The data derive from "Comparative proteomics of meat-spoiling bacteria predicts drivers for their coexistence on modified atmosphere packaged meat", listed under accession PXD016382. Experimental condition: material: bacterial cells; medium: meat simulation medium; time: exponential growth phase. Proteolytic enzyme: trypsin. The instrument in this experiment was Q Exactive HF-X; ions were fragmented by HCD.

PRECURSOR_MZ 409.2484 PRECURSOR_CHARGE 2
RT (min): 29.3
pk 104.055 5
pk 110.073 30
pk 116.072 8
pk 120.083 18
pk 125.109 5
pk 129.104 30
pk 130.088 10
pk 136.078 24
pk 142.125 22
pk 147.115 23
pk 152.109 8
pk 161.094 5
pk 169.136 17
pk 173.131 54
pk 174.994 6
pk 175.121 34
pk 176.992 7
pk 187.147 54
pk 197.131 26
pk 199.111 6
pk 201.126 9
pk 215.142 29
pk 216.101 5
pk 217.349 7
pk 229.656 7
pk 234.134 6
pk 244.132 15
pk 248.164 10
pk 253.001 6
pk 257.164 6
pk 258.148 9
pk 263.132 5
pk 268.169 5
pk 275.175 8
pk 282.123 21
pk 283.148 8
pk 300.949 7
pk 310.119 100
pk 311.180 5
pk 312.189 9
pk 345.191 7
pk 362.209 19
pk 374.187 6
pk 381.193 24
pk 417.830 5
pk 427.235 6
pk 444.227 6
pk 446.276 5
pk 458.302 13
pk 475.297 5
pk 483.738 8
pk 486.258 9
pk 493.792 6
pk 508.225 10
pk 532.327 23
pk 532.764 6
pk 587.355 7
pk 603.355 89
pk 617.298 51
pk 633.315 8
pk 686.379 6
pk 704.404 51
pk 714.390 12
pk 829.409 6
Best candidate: LTAGLSQK
Match confidence: 99%
PTMs: none
Elemental formula: C35H64N10O12
Monoisotopic mass: 816.4705 Da
Error: +14.3 ppm
Explained intensity: 34%
Backbone bonds with an ion: 6 of 7
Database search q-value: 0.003
Protein: Helix-turn-helix transcriptional regulator (RAK27_04365, A0AAW9K001)
Residues: 13-20
Residues whose order the peaks leave open: A3-G4
Annotation:
- 129.10: y1-H2O
- 130.09: y1-NH3
- 147.12: y1
- 187.15: a2
- 197.13: b2-H2O
- 215.14: b2
- 257.16: y2-H2O
- 258.15: y2-NH3
- 268.17: b3-H2O
- 275.18: y2
- 362.21: y3
- 475.30: y4
- 603.36: y6
- 704.40: y7